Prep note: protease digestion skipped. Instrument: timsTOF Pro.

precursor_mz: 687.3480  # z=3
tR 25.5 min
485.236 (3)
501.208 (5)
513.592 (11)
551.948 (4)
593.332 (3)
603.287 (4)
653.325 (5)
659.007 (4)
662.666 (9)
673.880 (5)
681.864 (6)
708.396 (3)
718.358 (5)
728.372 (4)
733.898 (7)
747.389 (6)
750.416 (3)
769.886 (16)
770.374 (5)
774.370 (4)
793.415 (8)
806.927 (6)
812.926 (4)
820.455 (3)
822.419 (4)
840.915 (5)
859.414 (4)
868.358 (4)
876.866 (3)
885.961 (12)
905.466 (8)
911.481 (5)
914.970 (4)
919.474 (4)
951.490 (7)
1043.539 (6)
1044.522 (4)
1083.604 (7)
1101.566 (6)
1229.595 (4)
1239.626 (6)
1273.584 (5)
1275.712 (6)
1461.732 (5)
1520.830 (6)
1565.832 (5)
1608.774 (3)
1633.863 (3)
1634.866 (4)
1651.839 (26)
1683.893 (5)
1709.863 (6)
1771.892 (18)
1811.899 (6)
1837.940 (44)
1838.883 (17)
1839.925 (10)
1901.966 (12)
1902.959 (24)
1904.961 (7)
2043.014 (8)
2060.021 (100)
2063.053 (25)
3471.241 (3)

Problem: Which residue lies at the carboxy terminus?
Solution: Glycine (G)

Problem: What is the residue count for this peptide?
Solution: It contains 19 residues.

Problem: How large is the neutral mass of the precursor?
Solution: 2059.022 Da, from (m/z − 1.00728) × 3.

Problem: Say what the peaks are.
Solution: b6-H2O = 501.208, b8 = 718.358, b15 2+ = 769.886, y6 = 793.415, y14 2+ = 806.927, y16 2+ = 885.961, b17 2+ = 919.474, y17 2+ = 951.490, y8 = 1043.539, y10 = 1229.595, b16-H2O = 1633.863, b16-H2O 13C = 1634.866, b16 = 1651.839, y15 = 1683.893, b17 = 1837.940, y17 = 1901.966, y17 13C = 1902.959, parent = 2060.021

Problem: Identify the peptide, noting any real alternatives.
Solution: SAMSAAKAIADHIRDIWFG (99%)

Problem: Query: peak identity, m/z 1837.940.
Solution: m/z 1837.940 is identified as b17, representing the first 17 residues (SAMSAAKAIADHIRDIW), charge 1+.

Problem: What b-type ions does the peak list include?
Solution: b8, b15, b16 and b17.

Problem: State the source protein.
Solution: Malate dehydrogenase, cytoplasmic (Mdh1, P14152), residues 242 to 260.

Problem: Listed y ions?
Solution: y6, y8, y10, y14, y15, y16 and y17.